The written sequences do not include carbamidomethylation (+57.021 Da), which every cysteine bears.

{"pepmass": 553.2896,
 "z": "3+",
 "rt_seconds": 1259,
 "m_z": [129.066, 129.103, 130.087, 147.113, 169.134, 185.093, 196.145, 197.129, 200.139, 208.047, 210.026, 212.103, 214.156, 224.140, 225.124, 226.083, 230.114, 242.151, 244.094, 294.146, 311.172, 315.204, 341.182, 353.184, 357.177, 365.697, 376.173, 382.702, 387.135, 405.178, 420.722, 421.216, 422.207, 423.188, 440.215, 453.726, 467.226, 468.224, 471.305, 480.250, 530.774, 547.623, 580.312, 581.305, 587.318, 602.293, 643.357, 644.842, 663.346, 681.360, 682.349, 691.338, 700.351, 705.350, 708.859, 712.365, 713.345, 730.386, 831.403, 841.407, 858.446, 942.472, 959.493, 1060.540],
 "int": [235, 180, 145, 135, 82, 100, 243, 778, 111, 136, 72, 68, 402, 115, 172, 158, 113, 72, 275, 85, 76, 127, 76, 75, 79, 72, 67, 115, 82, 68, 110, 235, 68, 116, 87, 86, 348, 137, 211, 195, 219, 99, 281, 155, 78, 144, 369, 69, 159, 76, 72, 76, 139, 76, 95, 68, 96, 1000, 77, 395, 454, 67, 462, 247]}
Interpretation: QIENLTTQSGDRPAK, confident, 99%
Calculated mass: 1656.8431 Da | Intensity explained: 63% | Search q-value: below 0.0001 | Protein: Peptidyl-prolyl cis-trans isomerase D (CPR6, Q4HXF6) | Protein's organism: Gibberella zeae | Neutral mass: 1656.847 Da | Order not shown by the fragments: Q1-I2, E3-N4, G10-D11, P13-A14
What each peak is: [(730.386, "y(7)"), (959.493, "y(9)"), (858.446, "y(8)"), (214.156, "a(2)"), (643.357, "y(6)"), (467.226, "b(4)-18"), (580.312, "b(5)-18"), (244.094, "int(EN)"), (1060.540, "y(10)"), (421.216, "y(8)-17^2+"), (530.774, "y(10)^2+"), (471.305, "y(4)"), (480.250, "y(9)^2+"), (129.103, "y(1)-18"), (225.124, "b(2)-17"), (226.083, "int(EN-18)"), (130.087, "y(1)-17"), (700.351, "y(13)-17^2+"), (147.113, "y(1)"), (315.204, "y(3)"), (224.140, "b(2)-18"), (230.114, "int(TQ)"), (200.139, "y(2)-18"), (420.722, "y(8)-18^2+"), (708.859, "y(13)^2+"), (357.177, "int(IEN)"), (587.318, "y(11)^2+"), (681.360, "b(6)-18"), (353.184, "b(3)-18"), (242.151, "b(2)"), (682.349, "b(6)-17"), (365.697, "y(7)^2+"), (212.103, "int(TQ-18)"), (942.472, "y(9)-17")]

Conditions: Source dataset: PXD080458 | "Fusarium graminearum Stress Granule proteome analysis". Sample: Fusarium graminearum. Sample details: extract: stress granule-enriched fraction. The digest was prepared with trypsin. These spectra were measured on Q Exactive.